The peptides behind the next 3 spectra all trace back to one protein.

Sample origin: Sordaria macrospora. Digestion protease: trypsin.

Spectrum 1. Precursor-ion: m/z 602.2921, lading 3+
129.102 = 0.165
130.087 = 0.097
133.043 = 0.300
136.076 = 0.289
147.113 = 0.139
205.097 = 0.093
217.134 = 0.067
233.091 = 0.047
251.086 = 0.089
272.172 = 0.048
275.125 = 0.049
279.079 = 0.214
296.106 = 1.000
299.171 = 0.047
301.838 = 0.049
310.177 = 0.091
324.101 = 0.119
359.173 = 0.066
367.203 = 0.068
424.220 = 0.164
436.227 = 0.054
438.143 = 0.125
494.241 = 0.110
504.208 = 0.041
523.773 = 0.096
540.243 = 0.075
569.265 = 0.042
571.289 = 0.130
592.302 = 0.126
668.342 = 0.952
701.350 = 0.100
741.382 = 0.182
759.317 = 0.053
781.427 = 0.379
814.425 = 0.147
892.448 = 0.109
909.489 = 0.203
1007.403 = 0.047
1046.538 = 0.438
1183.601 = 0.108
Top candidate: C[Carbamidomethyl]YNALHHQLPFGGYK
ID confidence: secure
Identified fragments:
ion	m/z
a2	296.106
y6	668.342
y9	1046.538
y7	781.427
a1	133.043
immonium Y	136.076
y8	909.489
y13++	741.382
y1-H2O	129.102
y4	424.220
y1	147.113
y5	571.289
y10++	592.302
b3	438.143
b2	324.101
y8-NH3	892.448
y10	1183.601
y1-NH3	130.087
y9++	523.773
int. FG	205.097
y2	310.177
y3	367.203
int. PFGG	359.173
b6	759.317
int. HH	275.125
int. NAL	299.171
b8-NH3	1007.403
b9++	569.265
b8-NH3++	504.208

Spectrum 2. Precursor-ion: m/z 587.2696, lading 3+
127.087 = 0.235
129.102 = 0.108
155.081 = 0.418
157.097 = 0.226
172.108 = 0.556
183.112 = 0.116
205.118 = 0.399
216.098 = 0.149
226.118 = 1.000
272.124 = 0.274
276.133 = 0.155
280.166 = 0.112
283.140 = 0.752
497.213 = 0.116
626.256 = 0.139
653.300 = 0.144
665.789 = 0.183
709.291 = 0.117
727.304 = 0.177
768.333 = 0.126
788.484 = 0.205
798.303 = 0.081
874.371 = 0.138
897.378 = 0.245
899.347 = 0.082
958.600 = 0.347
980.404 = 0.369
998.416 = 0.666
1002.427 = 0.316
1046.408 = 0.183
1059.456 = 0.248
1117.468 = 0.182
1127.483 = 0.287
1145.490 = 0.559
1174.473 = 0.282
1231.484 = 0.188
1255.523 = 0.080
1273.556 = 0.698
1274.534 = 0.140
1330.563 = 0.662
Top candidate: VGDPFHDETFQGPQVS
ID confidence: secure
Identified fragments:
ion	m/z
int. PQ	226.118
int. QGP	283.140
b11	1273.556
b9	998.416
b12	1330.563
b10	1145.490
int. GP	155.081
y2	205.118
b9-H2O	980.404
b10-H2O	1127.483
b3	272.124
b8	897.378
int. GP-CO	127.087
b2	157.097
b12++	665.789
int. PFHDET	727.304
int. FQ	276.133
b6	653.300
int. PFHDE	626.256
b7	768.333
int. DPFH	497.213
a2	129.102
b11-H2O	1255.523

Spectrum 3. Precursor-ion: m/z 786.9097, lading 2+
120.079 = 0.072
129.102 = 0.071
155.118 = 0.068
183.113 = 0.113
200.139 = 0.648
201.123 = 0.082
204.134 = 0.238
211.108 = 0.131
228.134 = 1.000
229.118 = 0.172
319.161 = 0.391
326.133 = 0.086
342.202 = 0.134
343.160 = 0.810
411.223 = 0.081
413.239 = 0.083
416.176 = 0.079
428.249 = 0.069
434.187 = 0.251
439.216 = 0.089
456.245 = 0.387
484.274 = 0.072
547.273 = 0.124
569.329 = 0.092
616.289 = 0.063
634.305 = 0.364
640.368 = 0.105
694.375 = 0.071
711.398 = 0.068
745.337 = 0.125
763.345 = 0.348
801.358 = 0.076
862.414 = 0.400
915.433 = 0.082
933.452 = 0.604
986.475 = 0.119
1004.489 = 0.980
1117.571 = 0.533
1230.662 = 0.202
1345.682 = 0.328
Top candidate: NLDLLAAVESLDN[Deamidated]GK
ID confidence: secure
Identified fragments:
ion	m/z
b2	228.134
y10	1004.489
b3	343.160
a2	200.139
y9	933.452
y11	1117.571
y8	862.414
y3	319.161
b4	456.245
y6	634.305
y7	763.345
y13	1345.682
y4	434.187
y2	204.134
y12	1230.662
int. LD	229.118
int. LDL	342.202
b2-NH3	211.108
y7-H2O	745.337
y5	547.273
y10-H2O	986.475
int. SL-H2O	183.113
b6	640.368
b5	569.329
b4-NH3	439.216
b3-NH3	326.133
int. DLLA	413.239
y9-H2O	915.433
int. SL	201.123
y4-H2O	416.176
y1-H2O	129.102
b7-NH3	694.375
a4	428.249
b7	711.398
y6-H2O	616.289

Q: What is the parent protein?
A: Aldehyde dehydrogenase (SMACR_08869, A0A8S8ZEQ2).

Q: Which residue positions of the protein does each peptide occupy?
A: NLDLLAAVESLDNGK (97-111), VGDPFHDETFQGPQVS (329-344), CYNALHHQLPFGGYK (453-467).

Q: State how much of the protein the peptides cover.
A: Coverage = 46/494 residues = 9%.